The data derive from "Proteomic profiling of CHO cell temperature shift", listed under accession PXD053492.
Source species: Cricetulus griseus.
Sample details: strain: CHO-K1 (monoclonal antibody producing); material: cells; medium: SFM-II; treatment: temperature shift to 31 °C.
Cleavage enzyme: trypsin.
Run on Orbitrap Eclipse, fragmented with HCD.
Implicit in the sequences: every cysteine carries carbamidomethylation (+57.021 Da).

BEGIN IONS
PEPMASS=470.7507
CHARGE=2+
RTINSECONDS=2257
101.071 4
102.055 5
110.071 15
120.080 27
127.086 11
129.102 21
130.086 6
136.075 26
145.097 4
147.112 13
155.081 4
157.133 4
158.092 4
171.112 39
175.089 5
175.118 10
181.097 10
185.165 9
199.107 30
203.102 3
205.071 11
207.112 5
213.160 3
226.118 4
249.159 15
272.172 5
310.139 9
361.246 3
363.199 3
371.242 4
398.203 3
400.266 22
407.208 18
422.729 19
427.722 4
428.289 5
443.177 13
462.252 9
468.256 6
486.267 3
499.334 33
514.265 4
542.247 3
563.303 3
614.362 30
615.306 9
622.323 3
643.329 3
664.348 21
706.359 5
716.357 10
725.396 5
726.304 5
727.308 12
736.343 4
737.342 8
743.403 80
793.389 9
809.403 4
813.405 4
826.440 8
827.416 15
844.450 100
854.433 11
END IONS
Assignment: IYTSDTIK
Confidence: 90%
Modified residues: none; Formula: C42H69N9O15; Calculated monoisotopic mass: 939.4913 Da; Precursor mass error: -4.7 ppm; Explained intensity: 16%; Bond coverage: 5 of 7; Neutral mass: 939.487 Da; Residues the ladder does not order: S4-D5, T6-I7
Fragment annotation: 136.075 Y immonium | 664.348 y6 | 129.102 y1-H2O | 827.416 y7 | 249.159 a2 | 147.112 y1 | 130.086 y1-NH3 | 809.403 y7-H2O | 563.303 y5 | 361.246 y3